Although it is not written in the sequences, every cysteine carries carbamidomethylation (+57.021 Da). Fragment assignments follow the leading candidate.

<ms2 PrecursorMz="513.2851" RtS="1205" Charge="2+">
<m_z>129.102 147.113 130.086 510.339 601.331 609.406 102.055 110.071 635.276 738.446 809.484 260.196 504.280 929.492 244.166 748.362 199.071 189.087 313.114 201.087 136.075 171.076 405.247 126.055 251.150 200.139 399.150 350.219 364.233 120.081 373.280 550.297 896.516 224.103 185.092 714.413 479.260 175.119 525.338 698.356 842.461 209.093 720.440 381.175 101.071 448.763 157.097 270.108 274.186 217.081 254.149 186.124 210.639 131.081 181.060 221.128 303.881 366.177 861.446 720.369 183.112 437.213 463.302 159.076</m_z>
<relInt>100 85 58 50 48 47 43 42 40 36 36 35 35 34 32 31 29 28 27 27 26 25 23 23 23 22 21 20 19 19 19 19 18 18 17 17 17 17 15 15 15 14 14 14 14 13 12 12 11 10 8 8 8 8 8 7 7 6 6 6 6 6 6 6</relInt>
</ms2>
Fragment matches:
  129.10 y1-H2O
  147.11 y1
  130.09 y1-NH3
  510.34 y4
  609.41 y5
  102.06 a1
  110.07 immonium H
  635.28 b6-H2O
  738.45 y6
  809.48 y7
  260.20 y2
  504.28 prec-H2O++
  748.36 b7-H2O
  199.07 b2-H2O
  189.09 a2
  201.09 AE internal
  405.25 y7++
  251.15 HL internal
  399.15 b4-H2O
  350.22 VHL internal
  364.23 HLI internal
  373.28 y3
  896.52 y8
  479.26 EVHL internal
  720.44 y6-H2O
  448.76 y8++
  270.11 b3-H2O
  217.08 b2
  131.08 SA-CO internal
  366.18 EVH internal
  861.45 b8-H2O
  437.21 AEVH internal
  463.30 VHLI internal
  159.08 SA internal
Peptide candidates:
#1 ESAEVHLIK (high, 99%)
Calculated mass: 1024.5553 Da
Mass error: +0.3 ppm
Bond coverage: 8 of 8
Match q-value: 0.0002

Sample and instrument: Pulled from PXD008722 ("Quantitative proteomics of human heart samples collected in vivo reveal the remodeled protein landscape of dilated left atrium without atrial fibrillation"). The specimen is from Homo sapiens. Conditions of this sample: material: right atrium biopsy; clinical group: mitral valve regurgitation; fraction: 4. Digestion protease: trypsin. Precursors were fragmented using HCD; instrument: Q Exactive.